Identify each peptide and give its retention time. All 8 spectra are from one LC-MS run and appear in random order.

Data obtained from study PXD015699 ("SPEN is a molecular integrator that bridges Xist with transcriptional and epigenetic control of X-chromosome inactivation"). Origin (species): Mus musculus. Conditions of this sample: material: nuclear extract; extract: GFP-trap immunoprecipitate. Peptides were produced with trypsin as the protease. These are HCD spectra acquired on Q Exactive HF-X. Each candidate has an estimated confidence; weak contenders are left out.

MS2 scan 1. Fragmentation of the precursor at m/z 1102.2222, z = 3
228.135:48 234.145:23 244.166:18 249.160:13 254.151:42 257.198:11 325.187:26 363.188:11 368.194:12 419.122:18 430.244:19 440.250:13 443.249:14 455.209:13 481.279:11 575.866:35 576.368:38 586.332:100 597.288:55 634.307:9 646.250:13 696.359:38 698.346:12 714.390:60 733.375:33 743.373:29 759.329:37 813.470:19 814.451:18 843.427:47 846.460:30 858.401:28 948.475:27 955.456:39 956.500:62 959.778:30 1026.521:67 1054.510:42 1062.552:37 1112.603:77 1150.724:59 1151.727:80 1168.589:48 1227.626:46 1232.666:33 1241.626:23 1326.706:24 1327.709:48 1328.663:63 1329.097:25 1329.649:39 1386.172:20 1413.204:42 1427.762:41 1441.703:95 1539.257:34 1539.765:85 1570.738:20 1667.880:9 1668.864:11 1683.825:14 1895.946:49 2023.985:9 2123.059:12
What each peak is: 234.145 y2; 363.188 y3; 597.288 y5; 696.359 y6; 843.427 y7; 956.500 y8; 1112.603 y10; 1227.626 y11; 1326.706 y12; 1441.703 y13; 1570.738 y14; 1683.825 y15; 1895.946 y17; 948.475 y17 2+; 2123.059 y19; 1241.626 y22 2+; 1539.257 y29 2+; 1026.521 y29 3+; 228.135 b2; 325.187 b3; 481.279 b5; 254.151 int PVG; 440.250 int PDVK; 1539.765 y29 2+ M+1
ID: NIPVGPGSTFPDVKPDLEDVDGVLFVSFESK
Match confidence: 99%
Runners-up: none close
Eluted at 101.3 min

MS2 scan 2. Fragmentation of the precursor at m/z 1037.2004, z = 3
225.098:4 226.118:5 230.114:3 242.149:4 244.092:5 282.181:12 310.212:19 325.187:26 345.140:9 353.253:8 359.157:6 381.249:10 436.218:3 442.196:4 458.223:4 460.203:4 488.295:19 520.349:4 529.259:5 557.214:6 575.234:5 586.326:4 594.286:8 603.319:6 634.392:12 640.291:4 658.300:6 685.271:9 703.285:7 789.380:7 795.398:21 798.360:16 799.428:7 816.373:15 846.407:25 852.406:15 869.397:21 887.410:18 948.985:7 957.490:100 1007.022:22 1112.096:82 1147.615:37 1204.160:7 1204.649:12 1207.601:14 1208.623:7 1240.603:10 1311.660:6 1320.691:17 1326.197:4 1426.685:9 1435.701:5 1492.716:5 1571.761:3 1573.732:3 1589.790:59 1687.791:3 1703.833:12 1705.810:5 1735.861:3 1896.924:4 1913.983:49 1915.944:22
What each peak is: 488.295 y4; 603.319 y5; 789.380 y7; 846.407 y8; 1207.601 y11; 1320.691 y12; 1435.701 y13; 1492.716 y14; 1589.790 y15; 795.398 y15 2+; 1703.833 y16; 852.406 y16 2+; 1913.983 y18; 957.490 y18 2+; 1007.022 y19 2+; 1112.096 y21 2+; 1147.615 y22 2+; 1204.160 y23 2+; 230.114 b3; 359.157 b4; 460.203 b5; 575.234 b6; 703.285 b7; 816.373 b8; 887.410 b9; 1571.761 y15-H2O; 1896.924 y18-NH3; 948.985 y18-NH3 2+; 442.196 b5-H2O; 557.214 b6-H2O; 685.271 b7-H2O; 798.360 b8-H2O; 869.397 b9-H2O; 242.149 int QL; 244.092 int DQ; 282.181 int LAP; 310.212 int PIV; 325.187 int PLN; 345.140 int TDQ; 381.249 int APIV; 458.223 int TDQL; 520.349 int PIVPL; 594.286 int PLNPGD; 634.392 int PIVPLN
ID: GTAETDQLAPIVPLNPGDLTFLGGEDGQKR
Match confidence: 99%
Runners-up: none close
Eluted at 90.8 min

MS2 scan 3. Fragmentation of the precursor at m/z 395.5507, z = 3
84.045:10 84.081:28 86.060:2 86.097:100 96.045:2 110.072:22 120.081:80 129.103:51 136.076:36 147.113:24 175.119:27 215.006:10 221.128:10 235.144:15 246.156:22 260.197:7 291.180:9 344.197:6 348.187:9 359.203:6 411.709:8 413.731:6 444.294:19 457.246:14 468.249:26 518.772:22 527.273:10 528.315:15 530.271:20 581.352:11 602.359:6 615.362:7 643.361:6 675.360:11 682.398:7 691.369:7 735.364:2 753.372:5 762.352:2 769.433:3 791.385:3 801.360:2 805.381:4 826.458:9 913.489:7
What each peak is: 175.119 y1; 444.294 y4; 581.352 y5; 291.180 y5 2+; 682.398 y6; 769.433 y7; 826.458 y8; 413.731 y8 2+; 913.489 y9; 457.246 y9 2+; 527.273 y11-H2O 2+; 86.097 immonium L/I; 110.072 immonium H
ID: LGTSGSTHGLVR
Match confidence: 99%
Runners-up: none close
Eluted at 25.7 min

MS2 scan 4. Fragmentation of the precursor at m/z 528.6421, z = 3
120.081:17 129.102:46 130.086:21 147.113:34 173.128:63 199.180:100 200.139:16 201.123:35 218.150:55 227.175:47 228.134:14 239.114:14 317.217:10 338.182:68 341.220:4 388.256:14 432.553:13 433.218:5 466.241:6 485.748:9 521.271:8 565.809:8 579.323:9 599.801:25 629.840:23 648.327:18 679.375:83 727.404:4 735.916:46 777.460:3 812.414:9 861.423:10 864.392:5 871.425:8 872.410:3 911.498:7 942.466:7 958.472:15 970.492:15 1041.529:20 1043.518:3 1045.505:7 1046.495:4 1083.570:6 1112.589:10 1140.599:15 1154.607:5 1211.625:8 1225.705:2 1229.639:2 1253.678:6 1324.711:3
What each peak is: 147.113 y1; 218.150 y2; 317.217 y3; 388.256 y4; 565.809 y10 2+; 629.840 y11 2+; 679.375 y12 2+; 735.916 y13 2+; 227.175 b2; 129.102 y1-H2O; 130.086 y1-NH3; 200.139 y2-H2O; 201.123 y2-NH3; 727.404 y13-NH3 2+; 199.180 a2; 228.134 int VQ; 341.220 int LVQ
ID: ILVQERLTQDAVAK
Match confidence: 99%
Runners-up: none close
Eluted at 41.7 min

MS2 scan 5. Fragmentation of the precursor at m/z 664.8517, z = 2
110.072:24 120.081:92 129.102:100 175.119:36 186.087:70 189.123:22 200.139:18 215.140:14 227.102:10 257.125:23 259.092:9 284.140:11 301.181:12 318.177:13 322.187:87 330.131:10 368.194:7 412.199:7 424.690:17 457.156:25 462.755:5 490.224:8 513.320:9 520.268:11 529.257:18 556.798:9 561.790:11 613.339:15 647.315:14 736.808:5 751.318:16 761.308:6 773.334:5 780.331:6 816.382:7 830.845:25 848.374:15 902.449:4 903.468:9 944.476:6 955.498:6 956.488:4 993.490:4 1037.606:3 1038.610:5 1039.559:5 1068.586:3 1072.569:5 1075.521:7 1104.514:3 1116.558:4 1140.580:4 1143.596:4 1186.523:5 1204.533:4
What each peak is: 189.123 y2; 816.382 y7; 944.476 y8; 1072.569 y9; 186.087 b2; 257.125 b3; 513.320 b5; 462.755 b8 2+; 520.268 b9 2+; 1140.580 b10; 368.194 b4-NH3; 561.790 b10-H2O 2+; 412.199 int PWQ
ID: ANAKKPWQDTLG
Match confidence: 99%
Runners-up: none close
Eluted at 32.3 min

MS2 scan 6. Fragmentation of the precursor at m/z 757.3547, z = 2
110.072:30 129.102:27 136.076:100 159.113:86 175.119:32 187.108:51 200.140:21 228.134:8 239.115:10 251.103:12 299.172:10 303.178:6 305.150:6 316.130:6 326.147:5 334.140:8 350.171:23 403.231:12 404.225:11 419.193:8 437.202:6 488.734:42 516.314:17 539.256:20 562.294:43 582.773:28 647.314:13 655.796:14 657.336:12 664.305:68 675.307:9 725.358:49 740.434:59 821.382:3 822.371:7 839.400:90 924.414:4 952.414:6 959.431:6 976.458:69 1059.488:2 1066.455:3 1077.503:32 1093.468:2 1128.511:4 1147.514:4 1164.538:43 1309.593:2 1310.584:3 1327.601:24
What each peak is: 175.119 y1; 303.178 y2; 404.225 y3; 562.294 y5; 725.358 y6; 839.400 y7; 976.458 y8; 488.734 y8 2+; 1077.503 y9; 539.256 y9 2+; 1164.538 y10; 582.773 y10 2+; 1327.601 y11; 664.305 y11 2+; 187.108 b2; 350.171 b3; 437.202 b4; 675.307 b6; 952.414 b8; 821.382 y7-H2O; 822.371 y7-NH3; 959.431 y8-NH3; 1059.488 y9-H2O; 1147.514 y10-NH3; 1309.593 y11-H2O; 1310.584 y11-NH3; 655.796 y11-NH3 2+; 419.193 b4-H2O; 159.113 a2; 647.314 a6; 239.115 int TH; 251.103 int YS; 326.147 int STH; 110.072 immonium H; 136.076 immonium Y
ID: SVYSTHNYGTTQR
Match confidence: 99%
Runners-up: none close
Eluted at 24.1 min

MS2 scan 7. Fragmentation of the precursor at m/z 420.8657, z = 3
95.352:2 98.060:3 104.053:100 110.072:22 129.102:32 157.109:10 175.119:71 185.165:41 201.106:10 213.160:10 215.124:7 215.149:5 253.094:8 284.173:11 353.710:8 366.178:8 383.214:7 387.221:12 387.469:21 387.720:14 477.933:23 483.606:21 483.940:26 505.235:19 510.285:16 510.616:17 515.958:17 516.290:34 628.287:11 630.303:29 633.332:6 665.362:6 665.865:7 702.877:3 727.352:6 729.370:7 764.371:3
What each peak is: 175.119 y1; 505.235 y5; 633.332 y6; 764.371 y7; 253.094 b2; 366.178 b3; 157.109 y1-H2O; 104.053 immonium M; 110.072 immonium H
ID: HDLMMKGEGSR
Match confidence: 99%
Runners-up: none close
Eluted at 21.6 min

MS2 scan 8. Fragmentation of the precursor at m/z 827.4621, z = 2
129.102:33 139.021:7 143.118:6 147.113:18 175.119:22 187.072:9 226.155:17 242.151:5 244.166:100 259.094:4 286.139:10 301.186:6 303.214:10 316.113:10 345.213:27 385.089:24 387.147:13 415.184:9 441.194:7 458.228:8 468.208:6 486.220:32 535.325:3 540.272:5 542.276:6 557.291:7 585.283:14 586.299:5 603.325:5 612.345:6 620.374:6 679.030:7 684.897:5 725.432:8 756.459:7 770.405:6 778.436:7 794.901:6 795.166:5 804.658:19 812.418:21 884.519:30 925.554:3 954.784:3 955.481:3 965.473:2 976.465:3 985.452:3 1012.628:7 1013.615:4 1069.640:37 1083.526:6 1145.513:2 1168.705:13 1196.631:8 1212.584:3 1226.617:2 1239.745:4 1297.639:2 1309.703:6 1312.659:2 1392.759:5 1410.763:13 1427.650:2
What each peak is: 147.113 y1; 244.166 y2; 345.213 y3; 756.459 y8; 884.519 y10; 1012.628 y11; 1069.640 y12; 535.325 y12 2+; 1168.705 y13; 1239.745 y14; 620.374 y14 2+; 684.897 y15 2+; 286.139 b3; 415.184 b4; 486.220 b5; 585.283 b6; 770.405 b8; 955.481 b11; 542.276 b13 2+; 1196.631 b14; 1309.703 b15; 1410.763 b16; 226.155 y2-H2O; 468.208 b5-H2O; 1392.759 b16-H2O; 129.102 a2; 458.228 a5; 557.291 a6; 187.072 int GE; 242.151 int GAL; 259.094 int EE; 316.113 int GEE
ID: VGEEAVGKGAGGALLTPK
Match confidence: 99%
Runners-up: none close
Eluted at 40.8 min